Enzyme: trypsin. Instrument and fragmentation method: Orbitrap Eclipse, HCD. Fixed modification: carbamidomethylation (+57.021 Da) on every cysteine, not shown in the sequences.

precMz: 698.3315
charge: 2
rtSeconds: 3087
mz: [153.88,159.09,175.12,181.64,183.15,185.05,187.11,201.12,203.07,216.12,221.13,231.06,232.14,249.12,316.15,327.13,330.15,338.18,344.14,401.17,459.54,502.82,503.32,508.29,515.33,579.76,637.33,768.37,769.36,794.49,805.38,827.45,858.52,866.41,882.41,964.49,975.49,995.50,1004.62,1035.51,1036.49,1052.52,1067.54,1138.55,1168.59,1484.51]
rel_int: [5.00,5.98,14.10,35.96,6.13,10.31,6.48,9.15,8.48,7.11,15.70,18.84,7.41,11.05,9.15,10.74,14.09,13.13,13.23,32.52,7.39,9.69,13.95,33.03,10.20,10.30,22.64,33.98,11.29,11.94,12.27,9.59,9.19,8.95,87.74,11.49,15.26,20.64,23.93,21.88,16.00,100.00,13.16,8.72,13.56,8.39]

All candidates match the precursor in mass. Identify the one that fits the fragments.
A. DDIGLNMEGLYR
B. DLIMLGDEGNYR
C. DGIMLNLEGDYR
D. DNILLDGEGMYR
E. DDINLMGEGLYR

(A)
Number of matched b and y ions: 11 for A, 2 for B, 3 for C, 2 for D and 7 for E.

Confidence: 0.99
Annotated peaks: 175.12 y(1), 338.18 y(2), 508.29 y(4), 637.33 y(5), 768.37 y(6), 882.41 y(7), 995.50 y(8), 1052.52 y(9), 231.06 b(2), 344.14 b(3), 401.17 b(4), 203.07 a(2), 316.15 a(3)